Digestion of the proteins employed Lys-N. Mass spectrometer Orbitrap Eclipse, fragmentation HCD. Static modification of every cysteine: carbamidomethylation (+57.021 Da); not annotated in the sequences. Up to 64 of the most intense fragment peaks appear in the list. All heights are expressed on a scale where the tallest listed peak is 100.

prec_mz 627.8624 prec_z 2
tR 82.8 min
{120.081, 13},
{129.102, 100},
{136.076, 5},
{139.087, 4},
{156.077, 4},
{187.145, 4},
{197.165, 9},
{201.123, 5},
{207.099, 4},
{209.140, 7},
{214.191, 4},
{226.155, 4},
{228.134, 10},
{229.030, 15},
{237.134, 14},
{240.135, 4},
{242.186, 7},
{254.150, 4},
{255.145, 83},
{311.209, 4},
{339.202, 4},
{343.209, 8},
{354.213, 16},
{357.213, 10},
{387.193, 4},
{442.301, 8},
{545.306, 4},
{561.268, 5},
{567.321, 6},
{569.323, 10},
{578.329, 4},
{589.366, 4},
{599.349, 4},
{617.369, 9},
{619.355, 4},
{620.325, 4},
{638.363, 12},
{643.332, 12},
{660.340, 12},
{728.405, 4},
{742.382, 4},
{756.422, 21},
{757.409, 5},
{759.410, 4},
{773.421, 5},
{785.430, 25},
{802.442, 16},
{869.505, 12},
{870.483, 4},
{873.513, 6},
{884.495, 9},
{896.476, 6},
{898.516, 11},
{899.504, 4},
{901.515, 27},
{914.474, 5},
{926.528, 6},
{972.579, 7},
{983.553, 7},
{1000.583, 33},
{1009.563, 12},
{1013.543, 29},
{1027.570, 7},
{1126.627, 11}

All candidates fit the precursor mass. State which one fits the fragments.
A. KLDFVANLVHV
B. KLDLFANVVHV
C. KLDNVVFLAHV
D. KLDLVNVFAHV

KLDLFANVVHV, labeled B. Matches among the b and y ions: 10 for A, 15 for B, 9 for C and 9 for D.

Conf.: very strong
Peak assignments: {"y(2)": 255.15, "y(3)": 354.21, "y(5)": 567.32, "y(6)": 638.36, "y(7)": 785.43, "y(8)": 898.52, "y(9)": 1013.54, "y(10)": 1126.63, "b(2)": 242.19, "b(3)": 357.21, "b(5)": 617.37, "b(7)": 802.44, "b(8)": 901.52, "b(9)": 1000.58, "b(10)(2+)": 569.32, "y(2)-H2O": 237.13, "b(3)-H2O": 339.20, "b(5)-H2O": 599.35, "b(8)-NH3": 884.50, "b(9)-NH3": 983.55, "a(2)": 214.19, "a(8)": 873.51, "parent-NH3(2+)": 619.36, "F immonium": 120.08}